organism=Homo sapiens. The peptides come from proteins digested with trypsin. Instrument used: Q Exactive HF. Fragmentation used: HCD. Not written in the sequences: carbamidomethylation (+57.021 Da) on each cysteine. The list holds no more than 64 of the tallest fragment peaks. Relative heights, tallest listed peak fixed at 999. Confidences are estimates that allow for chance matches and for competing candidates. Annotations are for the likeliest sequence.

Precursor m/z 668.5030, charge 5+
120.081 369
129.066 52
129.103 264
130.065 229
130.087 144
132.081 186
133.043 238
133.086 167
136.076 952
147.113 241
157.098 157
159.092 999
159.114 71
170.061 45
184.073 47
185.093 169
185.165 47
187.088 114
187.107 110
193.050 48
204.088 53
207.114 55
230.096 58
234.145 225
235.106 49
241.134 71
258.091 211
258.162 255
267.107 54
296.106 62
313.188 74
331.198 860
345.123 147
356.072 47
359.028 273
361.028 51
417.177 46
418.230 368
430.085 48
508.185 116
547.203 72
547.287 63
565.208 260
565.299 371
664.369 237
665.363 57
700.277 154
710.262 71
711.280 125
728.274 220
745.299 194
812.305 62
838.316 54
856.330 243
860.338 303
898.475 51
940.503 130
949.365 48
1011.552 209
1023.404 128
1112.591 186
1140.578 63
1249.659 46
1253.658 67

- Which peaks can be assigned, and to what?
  [(147.113, "y1 +K"), (234.145, "y2 +S"), (331.198, "y3 +P"), (418.230, "y4 +S"), (565.299, "y5 +F"), (664.369, "y6 +V"), (1011.552, "y9 +AYL"), (1112.591, "y10 +T"), (1249.659, "y11 +H"), (185.093, "b2 +SP"), (345.123, "b3 +C"), (508.185, "b4 +Y"), (565.208, "b5 +G"), (728.274, "b6 +Y"), (856.330, "b7 +Q"), (129.103, "y1-H2O"), (130.087, "y1-NH3"), (313.188, "y3-H2O"), (547.287, "y5-H2O"), (547.203, "b5-H2O"), (710.262, "b6-H2O"), (838.316, "b7-H2O"), (157.098, "a2"), (700.277, "a6"), (159.114, "int VS-CO"), (187.107, "int VS"), (207.114, "int AY-CO"), (230.096, "int PC-CO"), (235.106, "int AY"), (258.091, "int PC"), (267.107, "int EH"), (120.081, "imm. F"), (133.043, "imm. C(cam)"), (136.076, "imm. Y"), (159.092, "imm. W")]

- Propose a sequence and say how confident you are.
  SPCYGYQWVSEEHEEAHHTAYLVFSPSK, secure, 99%

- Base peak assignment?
  The ion imm. W accounts for m/z 159.092: the immonium ion of tryptophan.

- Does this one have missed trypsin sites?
  Missed cleavages: none.